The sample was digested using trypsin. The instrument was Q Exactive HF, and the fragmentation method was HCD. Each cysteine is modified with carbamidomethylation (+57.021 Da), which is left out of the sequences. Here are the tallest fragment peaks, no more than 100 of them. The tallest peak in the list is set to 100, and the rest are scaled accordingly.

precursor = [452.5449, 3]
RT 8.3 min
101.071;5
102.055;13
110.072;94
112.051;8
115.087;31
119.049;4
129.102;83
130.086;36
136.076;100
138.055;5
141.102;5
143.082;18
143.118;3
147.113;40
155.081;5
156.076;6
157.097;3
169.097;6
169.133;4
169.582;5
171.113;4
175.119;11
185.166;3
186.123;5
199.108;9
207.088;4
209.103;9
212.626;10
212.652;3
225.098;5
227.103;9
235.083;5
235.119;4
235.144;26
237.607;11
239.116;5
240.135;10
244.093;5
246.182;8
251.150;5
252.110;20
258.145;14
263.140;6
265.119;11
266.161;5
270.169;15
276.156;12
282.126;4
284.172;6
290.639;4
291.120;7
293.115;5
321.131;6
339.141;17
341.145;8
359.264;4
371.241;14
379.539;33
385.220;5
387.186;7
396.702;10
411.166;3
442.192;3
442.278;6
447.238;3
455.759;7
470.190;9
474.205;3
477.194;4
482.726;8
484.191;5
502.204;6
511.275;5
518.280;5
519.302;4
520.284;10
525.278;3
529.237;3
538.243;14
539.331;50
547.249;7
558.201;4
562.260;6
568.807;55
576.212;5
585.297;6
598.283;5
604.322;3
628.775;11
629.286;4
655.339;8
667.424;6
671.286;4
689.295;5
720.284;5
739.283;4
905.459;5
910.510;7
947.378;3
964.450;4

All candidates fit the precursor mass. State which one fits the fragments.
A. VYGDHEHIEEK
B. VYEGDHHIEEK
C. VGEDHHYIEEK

The answer is B, VYEGDHHIEEK. In terms of matched b and y ions, the counts are 7 for A, 10 for B and 5 for C.

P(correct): 99%
Annotated peaks:
- 136.08: immonium Y
- 110.07: immonium H
- 129.10: y1-H2O+
- 147.11: y1+
- 130.09: y1-NH3+
- 235.14: a2+
- 258.15: y2-H2O+
- 538.24: y9-H2O++
- 102.06: immonium E
- 276.16: y2+
- 628.78: y10++
- 396.70: y6++
- 655.34: y5+
- 482.73: y8++
- 547.25: y9++
- 387.19: y3-H2O+
- 263.14: b2+
- 518.28: y4+
- 964.45: y8+
- 474.21: y8-NH3++